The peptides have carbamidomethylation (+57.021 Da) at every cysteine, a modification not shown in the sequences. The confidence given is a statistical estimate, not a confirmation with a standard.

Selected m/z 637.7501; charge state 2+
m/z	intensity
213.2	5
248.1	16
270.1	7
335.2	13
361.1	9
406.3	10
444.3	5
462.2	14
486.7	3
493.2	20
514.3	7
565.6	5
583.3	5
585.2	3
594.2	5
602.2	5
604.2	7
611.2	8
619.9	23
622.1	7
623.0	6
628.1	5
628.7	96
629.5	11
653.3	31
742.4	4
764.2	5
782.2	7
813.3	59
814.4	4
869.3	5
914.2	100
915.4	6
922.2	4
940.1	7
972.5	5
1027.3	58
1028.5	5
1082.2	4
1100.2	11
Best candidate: SCLTCCSACR
Estimated confidence: 0.99
Mods: only the fixed ones; Molecular formula: C45H79N17O18S4; Cleavages seen: 8 of 9; Taxon: Oryza sativa; Observed mass: 1273.486 Da
Labelled peaks: [(248.1, "b(2)"), (335.2, "y(2)"), (361.1, "b(3)"), (406.3, "y(3)"), (444.3, "b(4)-H2O"), (462.2, "b(4)"), (493.2, "y(4)"), (514.3, "y(8)(2+)"), (604.2, "b(5)-H2O"), (622.1, "b(5)"), (628.7, "precursor-H2O(2+)"), (653.3, "y(5)"), (764.2, "b(6)-H2O"), (782.2, "b(6)"), (813.3, "y(6)"), (814.4, "y(6) M+1"), (869.3, "b(7)"), (914.2, "y(7)"), (915.4, "y(7) M+1"), (922.2, "b(8)-H2O"), (1027.3, "y(8)"), (1028.5, "y(8) M+1"), (1082.2, "b(9)-H2O"), (1100.2, "b(9)")]

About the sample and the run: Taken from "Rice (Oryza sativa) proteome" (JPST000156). The specimen is from Oryza sativa. Shotgun proteogenomics of undifferentiated cultured rice cells to build a proteome database that maps peptides to the rice genome and finds novel gene features. Tryptic digests were analysed unfractionated or after strong cation exchange or isoelectric focusing fractionation. Sample conditions: material: undifferentiated cultured cells; extract: tryptic digest; fraction: IEF fraction 5. The digest was prepared with trypsin. MS instrument: LTQ Orbitrap. Expect fragment mass errors of up to 0.5 m/z.